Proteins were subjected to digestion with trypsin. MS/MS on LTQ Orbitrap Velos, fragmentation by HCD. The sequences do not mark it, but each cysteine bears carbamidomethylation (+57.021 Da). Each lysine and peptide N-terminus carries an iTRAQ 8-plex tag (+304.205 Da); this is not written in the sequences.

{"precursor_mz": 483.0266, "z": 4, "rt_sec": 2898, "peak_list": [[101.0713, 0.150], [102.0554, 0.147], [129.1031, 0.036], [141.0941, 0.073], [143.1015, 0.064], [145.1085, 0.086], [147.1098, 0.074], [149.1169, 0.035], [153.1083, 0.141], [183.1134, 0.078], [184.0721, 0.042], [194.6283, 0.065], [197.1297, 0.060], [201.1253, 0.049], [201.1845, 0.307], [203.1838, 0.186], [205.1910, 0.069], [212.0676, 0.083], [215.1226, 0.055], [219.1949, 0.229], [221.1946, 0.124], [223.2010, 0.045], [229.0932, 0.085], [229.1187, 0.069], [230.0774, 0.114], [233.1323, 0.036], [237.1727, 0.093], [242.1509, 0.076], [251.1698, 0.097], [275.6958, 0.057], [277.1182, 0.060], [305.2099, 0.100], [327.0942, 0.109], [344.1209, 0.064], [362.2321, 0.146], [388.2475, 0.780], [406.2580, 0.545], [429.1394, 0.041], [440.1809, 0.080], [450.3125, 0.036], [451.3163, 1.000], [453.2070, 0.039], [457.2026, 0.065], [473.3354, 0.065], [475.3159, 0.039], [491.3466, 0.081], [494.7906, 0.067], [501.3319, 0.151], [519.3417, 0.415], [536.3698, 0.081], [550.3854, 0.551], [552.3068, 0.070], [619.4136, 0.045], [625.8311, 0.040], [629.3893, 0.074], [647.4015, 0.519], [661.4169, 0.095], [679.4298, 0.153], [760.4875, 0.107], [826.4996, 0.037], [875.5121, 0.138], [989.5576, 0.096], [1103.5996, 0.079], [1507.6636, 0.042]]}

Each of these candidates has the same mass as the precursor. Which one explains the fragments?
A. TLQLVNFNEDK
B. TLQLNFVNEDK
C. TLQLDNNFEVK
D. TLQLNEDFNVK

C; TLQLDNNFEVK.

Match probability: 0.99
Peak labels: y1 451.3163, y2 550.3854, b1 406.2580, b3 647.4015, b2 519.3417, y3 679.4298, b2-H2O 501.3319, imm. Q 101.0713, imm. E 102.0554, b5 875.5121, internal DN 230.0774, b4 760.4875, intact tag 305.2099, b6 989.5576, y3-H2O 661.4169, internal NN 229.0932, a2 491.3466, b7 1103.5996, internal LQ 242.1509, b3-H2O 629.3893, internal LD 229.1187, internal LDNN 457.2026, internal DNN 344.1209, internal FE 277.1182, y2^2 275.6958, internal LD-CO 201.1253, a3 619.4136, y4 826.4996